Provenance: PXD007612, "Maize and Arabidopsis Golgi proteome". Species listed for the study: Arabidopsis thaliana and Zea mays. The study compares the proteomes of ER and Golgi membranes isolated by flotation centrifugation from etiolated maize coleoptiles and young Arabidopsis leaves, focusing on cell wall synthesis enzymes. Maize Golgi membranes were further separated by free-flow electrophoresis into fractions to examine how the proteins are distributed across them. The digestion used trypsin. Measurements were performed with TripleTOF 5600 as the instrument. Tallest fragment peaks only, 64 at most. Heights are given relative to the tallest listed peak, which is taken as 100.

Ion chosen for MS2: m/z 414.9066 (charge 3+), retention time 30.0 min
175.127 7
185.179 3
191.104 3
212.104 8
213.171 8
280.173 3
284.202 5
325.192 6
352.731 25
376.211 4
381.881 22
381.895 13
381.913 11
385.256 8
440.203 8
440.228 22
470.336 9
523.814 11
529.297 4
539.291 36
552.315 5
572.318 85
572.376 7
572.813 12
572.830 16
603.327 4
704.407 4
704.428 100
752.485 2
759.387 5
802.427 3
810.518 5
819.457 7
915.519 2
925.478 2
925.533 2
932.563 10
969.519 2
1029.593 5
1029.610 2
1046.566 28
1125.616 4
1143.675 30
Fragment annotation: 175.127 (y1+), 212.104 (int PN), 325.192 (int PNL), 352.731 (y5++), 381.881 (y9+++), 385.256 (y3+), 523.814 (y8++), 539.291 (b5+), 572.318 (y9++), 572.813 (y9++ iso1), 704.428 (y5+), 759.387 (int PNLDYR), 802.427 (y6-NH3+), 819.457 (y6+), 915.519 (y7-NH3+), 932.563 (y7+), 1029.593 (y8-NH3+), 1046.566 (y8+), 1125.616 (y9-H2O+), 1143.675 (y9+)
Candidate sequences:
1) VPNLDYRPIR (prob. 0.99)
Modifications: none; Monoisotopic mass: 1241.6881 Da; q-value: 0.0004; Measured neutral mass: 1241.698 Da